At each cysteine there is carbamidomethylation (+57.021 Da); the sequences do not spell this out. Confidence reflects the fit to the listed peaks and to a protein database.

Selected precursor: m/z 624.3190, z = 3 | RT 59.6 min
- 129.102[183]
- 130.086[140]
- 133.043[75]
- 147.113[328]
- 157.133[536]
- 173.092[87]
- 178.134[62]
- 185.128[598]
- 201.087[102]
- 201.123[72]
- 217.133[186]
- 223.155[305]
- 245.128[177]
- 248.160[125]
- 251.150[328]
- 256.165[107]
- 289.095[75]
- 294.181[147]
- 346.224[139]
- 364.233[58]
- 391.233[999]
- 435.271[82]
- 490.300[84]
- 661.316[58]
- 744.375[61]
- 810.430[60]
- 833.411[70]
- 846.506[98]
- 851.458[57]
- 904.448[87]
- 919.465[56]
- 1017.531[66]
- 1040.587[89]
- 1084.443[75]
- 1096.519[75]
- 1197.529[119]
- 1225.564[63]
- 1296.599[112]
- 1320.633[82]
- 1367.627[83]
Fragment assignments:
129.102: y(1)-H2O
130.086: y(1)-NH3
133.043: immonium C(cam)
147.113: y(1)
157.133: a(2)
173.092: AE-CO internal
185.128: b(2)
201.087: AE internal
217.133: PF-CO internal
245.128: PF internal
256.165: b(3)
289.095: CQ internal
294.181: y(2)
391.233: y(3)
490.300: y(4)
846.506: y(8)
1040.587: y(10)
Likeliest peptide: LAAECQSAGHSGVLVPFK
Probability: 90%
Mods: only the fixed ones; Elemental formula: C82H131N23O25S; Theoretical neutral mass: 1869.9407 Da; Precursor error: -3.0 ppm; Share of listed intensity explained: 64%; Backbone bonds with an ion: 8 of 17; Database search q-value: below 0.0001; Precursor neutral mass: 1869.935 Da; Stretches of unproven order: L1-A2, E4-A8, G9-H10, S11-L14

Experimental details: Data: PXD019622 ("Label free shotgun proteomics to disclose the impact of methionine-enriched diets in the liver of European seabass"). Sampled organism(s): Dicentrarchus labrax. Recorded for this sample: material: liver; time: 85 days of feeding. Digestion was done with trypsin. Instrument | Q Exactive.